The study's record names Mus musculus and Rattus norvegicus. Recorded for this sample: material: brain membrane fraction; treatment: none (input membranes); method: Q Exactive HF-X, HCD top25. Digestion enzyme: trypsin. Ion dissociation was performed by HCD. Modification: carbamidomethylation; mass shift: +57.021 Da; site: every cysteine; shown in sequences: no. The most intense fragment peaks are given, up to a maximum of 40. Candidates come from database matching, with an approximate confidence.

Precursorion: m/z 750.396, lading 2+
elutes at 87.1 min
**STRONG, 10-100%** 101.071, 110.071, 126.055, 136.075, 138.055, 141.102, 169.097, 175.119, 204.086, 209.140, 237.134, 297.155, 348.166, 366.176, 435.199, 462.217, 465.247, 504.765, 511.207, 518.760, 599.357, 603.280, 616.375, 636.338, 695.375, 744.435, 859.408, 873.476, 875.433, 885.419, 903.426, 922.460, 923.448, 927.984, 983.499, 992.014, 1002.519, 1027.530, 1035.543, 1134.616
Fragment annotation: 175.119 [y1+ +R], 922.460 [y7+], 1035.543 [y8+ +I], 1134.616 [y9+ +V], 636.338 [y10++ +H], 366.176 [b3+ +EVH], 465.247 [b4+ +V], 348.166 [b3-H2O+], 101.071 [imm Q], 110.071 [imm H], 923.448 [y7+ M+1]
Likeliest peptide: EVHVIEETQLFR, good
Mods: none | Molecular formula: C67H106N18O21 | Bond coverage: 5 of 11 | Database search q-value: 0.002 | Protein: Semaphorin-4D (Sema4d, O09126) | Location: 457-468 | Species: Mus musculus | Order not fixed by the main ion series: E1-V2, E6-F11